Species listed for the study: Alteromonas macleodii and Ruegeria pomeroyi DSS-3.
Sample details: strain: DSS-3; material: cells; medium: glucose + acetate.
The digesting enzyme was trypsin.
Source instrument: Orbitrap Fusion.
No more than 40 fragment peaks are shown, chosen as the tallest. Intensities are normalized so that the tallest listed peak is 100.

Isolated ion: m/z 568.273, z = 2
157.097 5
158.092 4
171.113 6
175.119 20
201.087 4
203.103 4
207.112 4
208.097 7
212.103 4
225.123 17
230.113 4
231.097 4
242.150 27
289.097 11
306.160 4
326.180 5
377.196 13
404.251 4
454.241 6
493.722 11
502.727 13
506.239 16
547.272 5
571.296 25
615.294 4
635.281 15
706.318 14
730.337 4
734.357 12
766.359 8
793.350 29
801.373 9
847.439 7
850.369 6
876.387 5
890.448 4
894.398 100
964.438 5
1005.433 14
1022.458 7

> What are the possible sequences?
IQTSAEEAMR
Conf.: high

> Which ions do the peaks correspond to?
894.398 y8, 793.350 y7, 242.150 b2, 175.119 y1, 225.123 b2-NH3, 506.239 y4, 635.281 y5, 706.318 y6, 1005.433 y9-NH3, 377.196 y3, 502.727 y9-H2O^2+, 1022.458 y9, 876.387 y8-H2O, 212.103 QT-H2O internal, 158.092 y1-NH3, 230.113 QT internal, 201.087 AE internal, 306.160 y2
Further peaks fit a co-eluting peptide: AGC(cam)LYPNNAR, 2+, precursor 568.27. Ions: 289.097 b3, 571.296 y5, 734.357 y6, 847.439 y7